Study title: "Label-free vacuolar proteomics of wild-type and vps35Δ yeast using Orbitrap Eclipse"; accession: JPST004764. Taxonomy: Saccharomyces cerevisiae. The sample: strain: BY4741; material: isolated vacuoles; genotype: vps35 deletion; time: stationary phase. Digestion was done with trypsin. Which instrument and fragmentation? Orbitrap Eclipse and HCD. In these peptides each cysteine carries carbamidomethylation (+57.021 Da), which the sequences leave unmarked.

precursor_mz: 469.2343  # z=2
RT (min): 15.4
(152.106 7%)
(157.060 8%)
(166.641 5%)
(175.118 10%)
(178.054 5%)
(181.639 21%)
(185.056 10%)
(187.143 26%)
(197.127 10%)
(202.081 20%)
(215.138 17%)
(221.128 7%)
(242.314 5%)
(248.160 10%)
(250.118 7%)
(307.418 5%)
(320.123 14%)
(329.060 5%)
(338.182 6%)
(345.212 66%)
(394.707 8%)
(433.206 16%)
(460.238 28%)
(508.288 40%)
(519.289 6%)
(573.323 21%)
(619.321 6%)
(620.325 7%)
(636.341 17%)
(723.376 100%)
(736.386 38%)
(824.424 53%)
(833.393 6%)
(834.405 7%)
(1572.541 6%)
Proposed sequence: SNYIDPTK
Certainty: confident, 99%
Modifications: none
Molecular formula: C41H64N10O15
Theoretical neutral mass: 936.4553 Da
Error: -1.3 ppm
Intensity explained: 31%
Bonds covered: 5 of 7
Organism: Saccharomyces cerevisiae
Residues whose order the peaks leave open: S1-N2, T7-K8
Peak labels: y2 248.160 | y3 345.212 | y4 460.238 | y5 573.323 | y6 736.386 | b2 202.081 | b2-NH3 185.056